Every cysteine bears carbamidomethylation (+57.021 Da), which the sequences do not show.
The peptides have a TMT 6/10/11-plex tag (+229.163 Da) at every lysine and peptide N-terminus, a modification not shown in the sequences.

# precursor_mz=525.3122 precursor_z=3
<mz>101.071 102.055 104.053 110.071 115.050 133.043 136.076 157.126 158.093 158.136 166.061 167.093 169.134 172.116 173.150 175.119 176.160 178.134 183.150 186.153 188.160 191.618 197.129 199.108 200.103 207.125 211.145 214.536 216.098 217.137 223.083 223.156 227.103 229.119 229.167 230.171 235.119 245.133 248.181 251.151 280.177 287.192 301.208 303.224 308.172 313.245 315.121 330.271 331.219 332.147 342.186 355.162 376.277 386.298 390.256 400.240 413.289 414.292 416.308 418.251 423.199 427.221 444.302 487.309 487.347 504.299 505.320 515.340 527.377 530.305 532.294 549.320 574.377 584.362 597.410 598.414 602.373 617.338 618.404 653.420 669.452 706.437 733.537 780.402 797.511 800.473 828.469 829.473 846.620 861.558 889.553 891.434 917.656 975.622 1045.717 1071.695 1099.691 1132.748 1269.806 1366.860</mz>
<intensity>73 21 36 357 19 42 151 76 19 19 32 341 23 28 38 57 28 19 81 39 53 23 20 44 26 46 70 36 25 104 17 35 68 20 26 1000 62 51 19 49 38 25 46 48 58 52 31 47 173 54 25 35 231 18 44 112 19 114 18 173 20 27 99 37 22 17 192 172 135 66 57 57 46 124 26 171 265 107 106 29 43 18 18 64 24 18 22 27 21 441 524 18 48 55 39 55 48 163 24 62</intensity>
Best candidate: TLASPEQLEK
How sure: very strong, 99%
Mods: only the fixed ones
Formula: C64[13C]8H122N14[15N]2O22
Calculated mass: 1572.9129 Da
Bond coverage: 8 of 9
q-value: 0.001
Protein: TSC22 domain family protein 3 (TSC22D3, Q99576)
Protein positions: 99-108
Protein's organism: Homo sapiens
Precursor neutral mass: 1572.915 Da
Peak annotations: 101.07 Q immonium; 102.06 E immonium; 230.17 tag ion; 303.22 a1; 331.22 b1; 376.28 y1; 416.31 a2; 444.30 b2; 487.31 y2-H2O; 487.35 a3; 505.32 y2; 515.34 b3; 574.38 a4; 584.36 b4-H2O; 602.37 b4; 618.40 y3; 800.47 a6; 828.47 b6

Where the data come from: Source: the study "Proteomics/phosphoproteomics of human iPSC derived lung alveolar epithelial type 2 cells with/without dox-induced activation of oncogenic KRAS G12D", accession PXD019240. Organism of origin: Homo sapiens. Recorded for this sample: strain: iPSC line with NKX2-1 GFP and SFTPC tdTomato reporters; material: iPSC-derived alveolar epithelial type 2 cells; genotype: doxycycline-inducible KRAS G12D in AAVS1; extract: whole proteome; tmt mix: doxycycline vs vehicle. The digesting enzyme was trypsin. Acquired on Q Exactive HF-X. The peak lists were processed by MaxQuant, which moves fragments of known charge to their 1+ m/z.